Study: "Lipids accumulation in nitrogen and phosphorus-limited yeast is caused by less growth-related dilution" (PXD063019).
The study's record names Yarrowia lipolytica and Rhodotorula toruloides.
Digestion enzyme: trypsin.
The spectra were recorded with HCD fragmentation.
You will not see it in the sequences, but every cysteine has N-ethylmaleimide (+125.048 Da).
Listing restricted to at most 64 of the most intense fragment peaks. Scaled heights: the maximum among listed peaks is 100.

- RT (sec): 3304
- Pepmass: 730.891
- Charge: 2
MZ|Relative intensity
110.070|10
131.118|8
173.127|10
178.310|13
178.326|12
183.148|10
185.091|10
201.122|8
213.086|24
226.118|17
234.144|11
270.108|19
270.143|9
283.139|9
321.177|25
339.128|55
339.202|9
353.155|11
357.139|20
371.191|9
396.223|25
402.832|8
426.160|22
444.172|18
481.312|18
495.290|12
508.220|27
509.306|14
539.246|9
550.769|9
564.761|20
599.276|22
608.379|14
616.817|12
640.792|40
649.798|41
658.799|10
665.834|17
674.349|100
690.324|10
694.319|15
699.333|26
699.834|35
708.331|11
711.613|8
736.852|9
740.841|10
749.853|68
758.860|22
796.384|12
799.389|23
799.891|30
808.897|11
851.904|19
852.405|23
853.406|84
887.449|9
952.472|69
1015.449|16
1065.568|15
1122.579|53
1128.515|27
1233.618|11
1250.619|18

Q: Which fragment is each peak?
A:
mz,ion
234.144,y2 +SK
321.177,y3 +S
796.384,y8
853.406,y9 +G
952.472,y10 +V
1122.579,y12 +GL
674.349,y14^2 +PQ
339.202,b3 +LPQ
396.223,b4 +G
509.306,b5 +L
608.379,b6 +V
1233.618,y13-NH3
616.817,y13-H2O^2
665.834,y14-NH3^2
183.148,a2
481.312,a5
283.139,int. PQG
495.290,int. PQGLV

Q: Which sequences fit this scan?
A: LPQGLVGGMSTVSSK (0.99)

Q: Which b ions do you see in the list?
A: b3, b4, b5 and b6.

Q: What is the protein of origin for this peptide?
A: FGENESH: predicted gene_6.413 protein (FGENESH: predicted gene_6.413, A0A0K3CGG2, Rhodotorula toruloides), residues 366 to 380 (shared; other genes: 2).

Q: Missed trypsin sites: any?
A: No.